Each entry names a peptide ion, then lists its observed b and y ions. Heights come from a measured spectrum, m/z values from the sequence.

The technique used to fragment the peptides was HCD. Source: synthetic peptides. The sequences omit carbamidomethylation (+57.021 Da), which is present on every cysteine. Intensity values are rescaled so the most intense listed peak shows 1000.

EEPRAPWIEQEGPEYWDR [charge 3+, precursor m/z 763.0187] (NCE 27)
<pre>
922.405   1000 y7+;
865.384   557 y6+;
866.416   547 b7+;
1051.448   439 y8+;
979.500   400 b8+;
433.196   365 y6++;
639.289   312 y4+;
1014.982   280 y16++;
1108.542   260 b9+;
175.119   226 y1+;
1179.506   222 y9+;
476.225   218 y3+;
461.706   148 y7++;
259.092   138 b2+;
1308.549   135 y10+;
683.325   127 b11++;
554.775   117 b9++;
490.253   106 b8++;
290.146   101 y2+;
583.283   95 b5+;
768.331   93 y5+;
1422.665   71 b12+;
618.804   68 b10++;
1365.643   58 b11+;
1236.601   54 b10+;
590.257   44 y9++;
512.246   38 b4+;
654.778   28 y10++;
680.336   26 b6+
</pre>

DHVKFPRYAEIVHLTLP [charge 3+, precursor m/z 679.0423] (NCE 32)
<pre>
728.391   1000 b12++;
253.093   798 b2+;
116.071   726 y1+;
678.857   631 b11++;
796.920   397 b13++;
352.162   355 b3+;
229.155   238 y2+;
622.315   224 b10++;
903.986   215 b15++;
330.202   175 y3+;
853.462   98 b14++;
778.435   81 y13++;
627.325   78 b5+;
480.257   40 b4+
</pre>

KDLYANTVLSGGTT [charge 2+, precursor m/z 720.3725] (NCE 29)
<pre>
905.473   1000 b8+;
1018.557   992 b9+;
221.113   609 y2+;
1105.589   457 b10+;
806.404   421 b7+;
1219.632   404 b12+;
535.272   401 y6+;
520.277   372 b4+;
422.188   368 y5+;
591.314   337 b5+;
120.066   328 y1+;
357.213   260 b3+;
244.129   236 b2+;
705.357   207 b6+;
1162.610   168 b11+;
660.843   163 b13++;
453.240   157 b8++;
403.706   133 b7++;
634.341   125 y7+;
610.320   88 b12++;
553.298   86 b10++;
509.782   78 b9++;
335.156   69 y4+;
278.135   60 y3+;
1320.679   52 b13+;
920.468   46 y10+;
735.388   40 y8+;
581.809   29 b11++
</pre>